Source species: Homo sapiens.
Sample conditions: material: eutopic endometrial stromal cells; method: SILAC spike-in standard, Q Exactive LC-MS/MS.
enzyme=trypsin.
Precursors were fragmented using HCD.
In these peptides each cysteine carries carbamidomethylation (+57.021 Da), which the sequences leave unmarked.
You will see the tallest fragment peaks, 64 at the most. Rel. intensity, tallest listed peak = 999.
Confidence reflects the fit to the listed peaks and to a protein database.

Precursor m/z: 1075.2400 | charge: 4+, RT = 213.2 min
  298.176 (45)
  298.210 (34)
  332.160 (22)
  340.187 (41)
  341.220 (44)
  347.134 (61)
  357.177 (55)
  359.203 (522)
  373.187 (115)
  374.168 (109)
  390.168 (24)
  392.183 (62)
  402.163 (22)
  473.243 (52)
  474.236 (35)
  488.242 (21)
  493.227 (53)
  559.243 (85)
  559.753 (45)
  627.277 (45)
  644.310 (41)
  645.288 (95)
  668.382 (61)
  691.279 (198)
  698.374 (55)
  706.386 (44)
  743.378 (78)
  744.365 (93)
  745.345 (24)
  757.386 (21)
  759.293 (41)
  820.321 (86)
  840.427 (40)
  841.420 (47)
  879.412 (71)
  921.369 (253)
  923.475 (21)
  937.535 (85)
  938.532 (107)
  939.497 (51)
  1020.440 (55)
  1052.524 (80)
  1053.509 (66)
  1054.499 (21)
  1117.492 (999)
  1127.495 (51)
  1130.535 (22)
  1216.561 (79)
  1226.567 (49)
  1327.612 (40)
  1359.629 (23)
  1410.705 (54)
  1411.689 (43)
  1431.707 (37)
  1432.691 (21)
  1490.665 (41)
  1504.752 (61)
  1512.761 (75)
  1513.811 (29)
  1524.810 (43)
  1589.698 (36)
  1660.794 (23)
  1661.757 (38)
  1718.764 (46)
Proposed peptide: VEYTPYEEGLHSVDVTYDGSPVPSSPFQ(deam)VPVTEGCDPSR
ID confidence: 50%
Alternatives: VEYTPYEEGLHSVDVTYDGSPVPSSPFQVPVTEGCDPSR with an M+1 precursor - 40%
A deamidated peptide is hard to tell from a heavier isotope of the unmodified one.
Neutral mass: 4296.931 Da
Annotation under the best match: 298.18 internal PVT, 332.16 internal SPF, 359.20 y3, 374.17 b3-H2O, 392.18 b3, 474.24 y4, 493.23 b4, 559.24 y10++, 645.29 internal PSSPFQ(deam), 691.28 y6, 820.32 y7, 921.37 y8, 1020.44 y9, 1117.49 y10, 1216.56 y11, 1327.61 y12-H2O, 1490.67 y28++, 1589.70 y14, 1718.76 b15